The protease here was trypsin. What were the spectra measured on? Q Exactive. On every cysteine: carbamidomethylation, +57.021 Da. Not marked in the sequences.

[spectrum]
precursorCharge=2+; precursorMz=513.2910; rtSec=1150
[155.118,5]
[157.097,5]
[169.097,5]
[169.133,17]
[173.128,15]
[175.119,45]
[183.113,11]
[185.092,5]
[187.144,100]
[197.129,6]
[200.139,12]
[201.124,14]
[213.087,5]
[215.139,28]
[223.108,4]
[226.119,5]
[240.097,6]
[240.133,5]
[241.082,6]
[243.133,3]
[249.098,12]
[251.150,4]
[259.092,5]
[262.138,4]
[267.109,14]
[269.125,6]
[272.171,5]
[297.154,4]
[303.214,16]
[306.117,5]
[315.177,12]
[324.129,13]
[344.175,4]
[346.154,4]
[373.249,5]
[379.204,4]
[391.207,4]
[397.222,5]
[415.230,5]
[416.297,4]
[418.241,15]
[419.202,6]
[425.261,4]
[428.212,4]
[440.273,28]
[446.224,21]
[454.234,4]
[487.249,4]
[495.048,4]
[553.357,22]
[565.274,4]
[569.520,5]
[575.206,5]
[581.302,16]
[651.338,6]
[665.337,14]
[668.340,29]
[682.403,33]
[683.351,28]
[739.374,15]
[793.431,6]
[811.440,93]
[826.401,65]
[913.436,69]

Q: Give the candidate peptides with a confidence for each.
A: TLEELHRK [99%]

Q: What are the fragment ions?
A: y2 303.214; y3 440.273; y4 553.357; y5 682.403; y6 811.440; b2 215.139; y6-H2O 793.431; y6-H2O++ 397.222; b2-H2O 197.129; a2 187.144

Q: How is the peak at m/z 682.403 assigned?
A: The peak at m/z 682.403 belongs to y5, i.e. the last 5 residues (ELHRK), charge 1+.